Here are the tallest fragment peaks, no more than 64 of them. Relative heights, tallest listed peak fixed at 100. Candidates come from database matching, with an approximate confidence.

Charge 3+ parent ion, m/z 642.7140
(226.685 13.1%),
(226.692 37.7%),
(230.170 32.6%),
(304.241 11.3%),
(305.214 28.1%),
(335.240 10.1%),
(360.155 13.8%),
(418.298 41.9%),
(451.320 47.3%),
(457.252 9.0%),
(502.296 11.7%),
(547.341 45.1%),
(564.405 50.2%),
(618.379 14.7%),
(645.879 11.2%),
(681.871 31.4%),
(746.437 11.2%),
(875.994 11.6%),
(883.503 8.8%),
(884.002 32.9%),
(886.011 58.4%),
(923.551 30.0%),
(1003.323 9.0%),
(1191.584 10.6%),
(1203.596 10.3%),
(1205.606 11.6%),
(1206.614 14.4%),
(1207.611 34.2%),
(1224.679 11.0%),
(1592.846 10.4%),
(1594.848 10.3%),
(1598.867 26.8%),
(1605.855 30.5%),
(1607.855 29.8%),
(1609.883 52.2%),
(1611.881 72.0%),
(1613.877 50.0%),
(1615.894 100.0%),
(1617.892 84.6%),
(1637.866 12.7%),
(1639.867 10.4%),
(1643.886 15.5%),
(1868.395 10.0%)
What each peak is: 564.405 -> y2 | 451.320 -> y1 | 547.341 -> b2 | 418.298 -> b1 | 681.871 -> b9(2+) | 923.551 -> y5 | 305.214 -> tag ion | 618.379 -> b3 | 360.155 -> internal PFD | 502.296 -> b6(2+) | 645.879 -> y8-H2O(2+) | 746.437 -> b4 | 457.252 -> internal AQTR
Peptide candidates:
1) [TMTpro]-LEAQTRPFDLK[TMTpro] - 99%
Modified residues: a TMTpro tag on the N-terminus and a TMTpro tag on K11; Chemical formula: C75[13C]14H146N18[15N]4O24; Precursor mass error: -1.5 ppm; Backbone bonds with an ion: 7 of 10; Species: Mus musculus; Precursor neutral mass: 1925.120 Da; Order taken from the database: T5-R6, P7-D9

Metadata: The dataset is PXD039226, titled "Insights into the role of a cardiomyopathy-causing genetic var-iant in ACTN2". The sample analysed here came from Mus musculus. The study asks how the cardiomyopathy-causing Actn2 p.Met228Thr missense variant affects the developing heart, using homozygous mouse embryos, which die before birth. Ventricles from wild-type and homozygous E15.5 embryos (6 per group) were compared by TMT-labelled quantitative proteomics, multiplexed in a single run. Sample details: strain: C57BL/6J; material: embryonic heart ventricle; time: embryonic day 15.5; multiplexed genotypes: wild type and homozygous Actn2 p.Met228Thr (6 each). Proteins were cut into peptides with trypsin. Data were collected on Q Exactive HF.